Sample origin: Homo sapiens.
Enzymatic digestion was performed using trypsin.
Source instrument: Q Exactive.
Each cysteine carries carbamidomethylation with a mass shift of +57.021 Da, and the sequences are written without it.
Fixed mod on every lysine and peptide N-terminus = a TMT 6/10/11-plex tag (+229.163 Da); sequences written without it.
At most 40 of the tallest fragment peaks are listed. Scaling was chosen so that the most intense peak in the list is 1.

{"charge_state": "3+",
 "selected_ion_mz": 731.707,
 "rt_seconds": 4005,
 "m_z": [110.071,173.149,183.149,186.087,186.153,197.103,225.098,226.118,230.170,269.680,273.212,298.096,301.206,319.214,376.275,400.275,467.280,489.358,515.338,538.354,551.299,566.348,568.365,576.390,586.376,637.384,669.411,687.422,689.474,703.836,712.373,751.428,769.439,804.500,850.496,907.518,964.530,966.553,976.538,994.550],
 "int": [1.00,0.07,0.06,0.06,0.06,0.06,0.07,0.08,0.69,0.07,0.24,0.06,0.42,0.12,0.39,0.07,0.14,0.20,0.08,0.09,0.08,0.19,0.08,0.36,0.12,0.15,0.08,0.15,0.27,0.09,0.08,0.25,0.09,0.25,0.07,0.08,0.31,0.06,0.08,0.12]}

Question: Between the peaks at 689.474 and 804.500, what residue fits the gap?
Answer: Delta = 115.026; match: aspartate (D) (residue mass 115.027).

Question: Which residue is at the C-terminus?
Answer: Lysine (K)

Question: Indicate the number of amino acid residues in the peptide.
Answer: Residues: 16.

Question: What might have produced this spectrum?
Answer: APS(ph)VANVGSHCDLSLK (very strong, 99%)

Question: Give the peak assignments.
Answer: 376.275 y1; 489.358 y2; 576.390 y3; 689.474 y4; 804.500 y5; 964.530 y6; 551.299 y7^2+; 301.206 b1; 467.280 b3-H3PO4; 566.348 b4-H3PO4; 637.384 b5-H3PO4; 751.428 b6-H3PO4; 850.496 b7-H3PO4; 907.518 b8-H3PO4; 994.550 b9-H3PO4; 703.836 b12-H3PO4^2+; 273.212 a1; 186.087 AN internal; 197.103 SH-CO internal; 225.098 SH internal; 298.096 HC internal; 110.071 immonium H; 230.170 whole tag

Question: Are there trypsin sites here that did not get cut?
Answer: Zero.

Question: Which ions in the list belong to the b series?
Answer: b1.

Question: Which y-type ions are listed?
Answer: y1, y2, y3, y4, y5, y6 and y7.